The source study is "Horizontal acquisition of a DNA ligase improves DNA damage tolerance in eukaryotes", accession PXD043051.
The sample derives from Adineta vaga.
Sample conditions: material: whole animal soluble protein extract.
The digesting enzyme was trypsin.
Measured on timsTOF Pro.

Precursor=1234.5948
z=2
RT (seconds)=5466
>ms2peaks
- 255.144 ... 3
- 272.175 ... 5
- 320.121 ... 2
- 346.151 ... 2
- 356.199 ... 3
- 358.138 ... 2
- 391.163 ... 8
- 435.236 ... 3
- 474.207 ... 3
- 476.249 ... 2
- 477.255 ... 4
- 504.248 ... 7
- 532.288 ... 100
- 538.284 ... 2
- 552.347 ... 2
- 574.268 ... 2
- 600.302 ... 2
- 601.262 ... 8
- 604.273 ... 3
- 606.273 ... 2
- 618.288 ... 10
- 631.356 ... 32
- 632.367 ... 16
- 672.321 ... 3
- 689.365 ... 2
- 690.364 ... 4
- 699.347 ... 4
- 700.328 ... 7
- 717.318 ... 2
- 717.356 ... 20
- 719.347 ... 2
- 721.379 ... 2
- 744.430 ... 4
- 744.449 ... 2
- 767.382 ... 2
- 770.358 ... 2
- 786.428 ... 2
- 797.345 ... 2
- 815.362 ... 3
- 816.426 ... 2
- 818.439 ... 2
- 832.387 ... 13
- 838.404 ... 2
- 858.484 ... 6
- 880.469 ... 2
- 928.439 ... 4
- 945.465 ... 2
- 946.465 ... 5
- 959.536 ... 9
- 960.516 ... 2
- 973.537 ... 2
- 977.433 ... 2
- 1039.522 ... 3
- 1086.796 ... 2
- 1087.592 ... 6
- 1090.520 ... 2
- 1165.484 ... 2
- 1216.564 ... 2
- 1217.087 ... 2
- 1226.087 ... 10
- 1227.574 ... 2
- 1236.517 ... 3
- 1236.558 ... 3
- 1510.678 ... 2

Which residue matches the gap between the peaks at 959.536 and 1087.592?
The residue matching the gap of 128.056 is glutamine (Q), residue mass 128.059.

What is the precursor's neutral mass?
It is 2467.175 Da, since (m/z − 1.00728) × 2 gives that value.

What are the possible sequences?
FDGALNVDLC[+57.0215]EFQTNLVPYPR 0.99

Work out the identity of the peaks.
272.175 = y2+; 435.236 = y3+; 532.288 = y4+; 631.356 = y5+; 744.449 = y6+; 858.484 = y7+; 959.536 = y8+; 1087.592 = y9+; 1039.522 = y17++; 320.121 = b3+; 391.163 = b4+; 504.248 = b5+; 618.288 = b6+; 717.356 = b7+; 832.387 = b8+; 945.465 = b9+; 255.144 = y2-NH3+; 601.262 = b6-NH3+; 699.347 = b7-H2O+; 700.328 = b7-NH3+; 815.362 = b8-NH3+; 928.439 = b9-NH3+; 476.249 = a5+; 689.365 = a7+; 1226.087 = prec-NH3++

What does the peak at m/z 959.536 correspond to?
m/z: 959.536 | Ion: y8+ | Description: the last 8 residues (TNLVPYPR), charge 1+

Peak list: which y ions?
y2, y3, y4, y5, y6, y7, y8, y9 and y17.

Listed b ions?
b3, b4, b5, b6, b7, b8 and b9.